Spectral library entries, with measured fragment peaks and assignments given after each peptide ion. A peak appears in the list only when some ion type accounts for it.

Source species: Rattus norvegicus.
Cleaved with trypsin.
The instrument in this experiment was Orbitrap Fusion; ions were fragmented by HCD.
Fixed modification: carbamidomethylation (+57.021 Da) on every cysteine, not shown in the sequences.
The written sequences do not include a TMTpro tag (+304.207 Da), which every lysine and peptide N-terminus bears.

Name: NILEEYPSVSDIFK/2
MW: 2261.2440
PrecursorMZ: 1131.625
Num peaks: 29
136.08 125 imm Y
293.11 40 internal EY
305.21 402 intact tag
371.19 46 internal PSVS
372.18 39 internal LEE
391.26 99 a1
419.26 999 b1
451.32 771 y1
486.22 142 internal PSVSD
504.35 324 a2
532.34 757 b2
598.39 556 y2
617.43 80 a3
645.42 558 b3
711.47 324 y3
746.47 63 a4
774.47 507 b4
826.50 131 y4
875.52 143 a5
903.51 868 b5
913.53 240 y5
1012.60 79 y6
1038.58 210 a6
1066.57 413 b6
1099.63 65 y7
1196.68 465 y8
1250.66 64 b8
1359.75 89 y9
1551.78 47 b11
Certainty: 0.99

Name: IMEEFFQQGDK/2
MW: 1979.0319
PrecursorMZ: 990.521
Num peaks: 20
120.08 260 imm F
305.21 999 intact tag
390.30 323 a1
418.30 728 b1
451.32 924 y1
549.34 272 b2
566.35 201 y2
623.37 313 y3
678.38 237 b3
734.40 94 y4-NH3
751.43 146 y4
779.43 117 a4
807.42 368 b4
879.48 84 y5
926.50 81 a5
954.49 239 b5
1026.55 127 y6
1101.56 139 b6
1173.62 87 y7
1229.62 83 b7
Certainty: 0.99

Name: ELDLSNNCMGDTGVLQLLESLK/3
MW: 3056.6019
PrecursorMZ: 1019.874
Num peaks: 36
199.18 45 internal LL-CO
214.15 60 internal LQ-CO
217.08 39 internal DT
225.12 37 internal LE-H2O
227.18 42 internal LL
242.15 278 internal LQ
243.13 41 internal LE
256.09 48 internal GDT-H2O
258.14 59 internal TGV
274.10 65 internal GDT
305.21 94 intact tag
355.23 110 internal LQL
430.19 35 internal DLSN
434.26 182 b1
451.32 999 y1
464.13 36 internal CMGD
547.34 133 b2
564.40 349 y2
651.44 559 y3
662.37 457 b3
762.47 81 y4-H2O
775.45 362 b4
780.48 411 y4
844.47 54 b5-H2O
862.48 186 b5
893.56 299 y5
958.52 37 b6-H2O
976.53 142 b6
1006.65 137 y6
1090.57 159 b7
1134.70 68 y7
1247.79 67 y8
1250.60 126 b8
1381.64 73 b9
1438.66 37 b10
1553.69 44 b11
Certainty: 0.99

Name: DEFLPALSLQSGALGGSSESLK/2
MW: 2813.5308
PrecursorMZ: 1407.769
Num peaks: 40
169.10 42 internal PA
282.18 47 internal LPA
305.21 147 intact tag
369.21 46 internal PALS
420.24 420 b1
451.32 576 y1
482.30 24 internal PALSL
521.29 106 a2
549.28 502 b2
564.40 164 y2
610.36 40 internal PALSLQ
651.44 194 y3
668.36 313 a3
696.35 999 b3
780.48 54 y4
781.44 242 a4
791.43 24 b4-H2O
809.44 973 b4
867.51 122 y5
906.49 53 b5
949.53 43 a6
954.54 76 y6
977.53 234 b6
1011.56 89 y7
1050.57 33 y8-H2O
1062.61 29 a7
1068.58 210 y8
1090.61 133 b7
1159.63 33 b8-H2O
1177.64 67 b8
1181.67 91 y9
1252.70 33 y10
1272.71 34 b9-H2O
1290.72 23 b9
1309.73 77 y11
1396.76 97 y12
1418.78 40 b10
1507.80 28 y13-NH3
1524.81 29 y13
1724.94 37 y15
Certainty: 0.99